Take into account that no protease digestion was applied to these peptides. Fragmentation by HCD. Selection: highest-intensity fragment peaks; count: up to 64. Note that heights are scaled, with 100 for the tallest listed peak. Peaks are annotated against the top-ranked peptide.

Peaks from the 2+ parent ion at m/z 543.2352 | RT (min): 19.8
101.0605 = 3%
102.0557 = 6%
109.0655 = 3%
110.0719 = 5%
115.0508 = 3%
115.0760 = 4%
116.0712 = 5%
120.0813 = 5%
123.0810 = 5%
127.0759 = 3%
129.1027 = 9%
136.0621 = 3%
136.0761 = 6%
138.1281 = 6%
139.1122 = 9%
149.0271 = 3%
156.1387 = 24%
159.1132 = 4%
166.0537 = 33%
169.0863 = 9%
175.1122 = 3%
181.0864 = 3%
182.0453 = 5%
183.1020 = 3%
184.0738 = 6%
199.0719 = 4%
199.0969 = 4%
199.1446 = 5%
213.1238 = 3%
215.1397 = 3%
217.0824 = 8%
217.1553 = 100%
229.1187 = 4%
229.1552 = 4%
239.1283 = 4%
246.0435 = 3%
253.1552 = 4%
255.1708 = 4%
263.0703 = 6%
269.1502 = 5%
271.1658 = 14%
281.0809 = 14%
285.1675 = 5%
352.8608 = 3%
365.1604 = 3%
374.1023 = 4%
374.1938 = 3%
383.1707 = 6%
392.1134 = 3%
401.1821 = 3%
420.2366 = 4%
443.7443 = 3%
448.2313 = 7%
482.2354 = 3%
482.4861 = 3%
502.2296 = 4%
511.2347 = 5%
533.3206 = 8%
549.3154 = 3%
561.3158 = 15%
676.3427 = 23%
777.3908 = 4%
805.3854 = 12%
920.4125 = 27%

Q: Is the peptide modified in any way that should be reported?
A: Yes, oxidation on M8.

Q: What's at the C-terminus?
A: Methionine, symbol M.

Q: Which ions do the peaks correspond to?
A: y(1) +M(ox) 166.05 | y(2) +D 281.08 | b(2) +RQ 285.17 | b(3) +Y 448.23 | b(4) +L 561.32 | b(5) +D 676.34 | b(6) +E 805.39 | b(7) +D 920.41 | y(2)-CH4SO 217.08 | y(2)-H2O 263.07 | y(3)-H2O 392.11 | a(3) 420.24 | a(4) 533.32 | a(6) 777.39 | precursor-CH4SO^2+ 511.23 | imm(E) 102.06 | imm(Y) 136.08

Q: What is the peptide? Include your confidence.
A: RQYLDEDM(ox)
Match probability: 99%
Not ruled out: nothing close

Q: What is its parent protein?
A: Secretogranin-2 (Scg2, Q03517), residues 582 to 589.